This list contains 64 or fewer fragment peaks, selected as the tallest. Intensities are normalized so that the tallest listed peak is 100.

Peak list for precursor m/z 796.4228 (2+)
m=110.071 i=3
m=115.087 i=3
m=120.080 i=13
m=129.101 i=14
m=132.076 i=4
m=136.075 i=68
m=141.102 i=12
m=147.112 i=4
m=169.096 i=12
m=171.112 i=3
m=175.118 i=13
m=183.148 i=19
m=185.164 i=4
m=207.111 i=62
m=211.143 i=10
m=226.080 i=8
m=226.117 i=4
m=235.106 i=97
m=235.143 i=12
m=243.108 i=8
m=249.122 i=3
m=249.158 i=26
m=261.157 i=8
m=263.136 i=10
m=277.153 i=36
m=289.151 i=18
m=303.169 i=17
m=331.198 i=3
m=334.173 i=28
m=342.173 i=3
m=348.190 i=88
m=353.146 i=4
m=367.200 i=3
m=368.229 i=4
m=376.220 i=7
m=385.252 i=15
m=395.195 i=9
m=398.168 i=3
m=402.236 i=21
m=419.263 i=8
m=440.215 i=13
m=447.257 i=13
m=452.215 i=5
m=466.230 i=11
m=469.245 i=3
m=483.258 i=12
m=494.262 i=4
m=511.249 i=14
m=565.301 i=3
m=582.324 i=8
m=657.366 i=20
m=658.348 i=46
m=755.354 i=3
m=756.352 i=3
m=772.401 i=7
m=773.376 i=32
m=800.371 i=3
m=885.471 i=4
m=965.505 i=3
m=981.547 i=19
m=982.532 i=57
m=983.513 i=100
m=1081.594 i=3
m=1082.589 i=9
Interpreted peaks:
imm Y	136.075
y1	175.118
PL-CO internal	183.148
a2	207.111
PL internal	211.143
QP internal	226.117
b2	235.106
YV-CO internal	235.143
YL-CO internal	249.158
YV internal	263.136
YL internal	277.153
b3	348.190
y3-NH3	368.229
LYV internal	376.220
y3	385.252
YLY internal	440.215
y9-NH3++	483.258
b4	511.249
y5-H2O	582.324
y6	657.366
y7-NH3	755.354
y7	772.401
y8	885.471
y9-NH3	965.505
y9	982.532
y10	1081.594
Candidate peptides:
  AYLYVPLN[+0.9840]GSQPIR - medium
  AYLYVPLNGSQ[+0.9840]PIR - very low
The site of the modification is ambiguous.
From protein: Protein FAM221A (FAM221A, A4D161); Observed mass: 1590.831 Da

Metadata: The analysed material came from Homo sapiens. Enzyme: trypsin. Fragmentation method: HCD.